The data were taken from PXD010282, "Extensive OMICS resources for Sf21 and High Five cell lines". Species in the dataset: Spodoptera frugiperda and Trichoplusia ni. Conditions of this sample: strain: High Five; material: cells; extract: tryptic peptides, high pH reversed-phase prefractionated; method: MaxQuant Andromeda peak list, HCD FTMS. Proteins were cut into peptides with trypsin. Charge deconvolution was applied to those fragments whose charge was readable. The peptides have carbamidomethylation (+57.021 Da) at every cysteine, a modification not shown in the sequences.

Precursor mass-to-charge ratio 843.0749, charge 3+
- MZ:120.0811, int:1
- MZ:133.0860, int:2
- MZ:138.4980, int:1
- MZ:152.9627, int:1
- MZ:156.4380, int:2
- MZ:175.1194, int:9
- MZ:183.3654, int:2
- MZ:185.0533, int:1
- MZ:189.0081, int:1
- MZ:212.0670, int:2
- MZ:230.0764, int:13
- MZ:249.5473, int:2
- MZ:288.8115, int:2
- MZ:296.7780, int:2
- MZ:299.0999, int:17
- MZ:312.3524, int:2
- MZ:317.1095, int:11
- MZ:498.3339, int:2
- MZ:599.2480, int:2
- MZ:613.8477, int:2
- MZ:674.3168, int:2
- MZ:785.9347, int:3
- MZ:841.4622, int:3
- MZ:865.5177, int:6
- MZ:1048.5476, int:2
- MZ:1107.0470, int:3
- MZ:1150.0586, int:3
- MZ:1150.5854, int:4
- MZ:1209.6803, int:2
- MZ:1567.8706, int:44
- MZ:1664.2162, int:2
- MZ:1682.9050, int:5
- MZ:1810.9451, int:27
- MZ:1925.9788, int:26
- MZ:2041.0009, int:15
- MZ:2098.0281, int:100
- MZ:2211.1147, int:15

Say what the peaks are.
2098.0281: y_18
1567.8706: y_13
1810.9451: y_15
1925.9788: y_16
299.0999: b_3-18
2041.0009: y_17
2211.1147: y_19
230.0764: b_2
317.1095: b_3
175.1194: y_1
865.5177: y_7-17
841.4622: y_14(2+)
212.0670: b_2-18
613.8477: y_10(2+)
498.3339: y_4

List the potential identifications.
DNSLGDDENPLMNVMPMRPLLR, probability 95%

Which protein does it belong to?
Protein sickie isoform X1 (LOC113492592, A0A7E5VC90, Trichoplusia ni), residues 1132 to 1153.

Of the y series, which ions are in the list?
y1, y4, y10, y13, y14, y15, y16, y17, y18 and y19.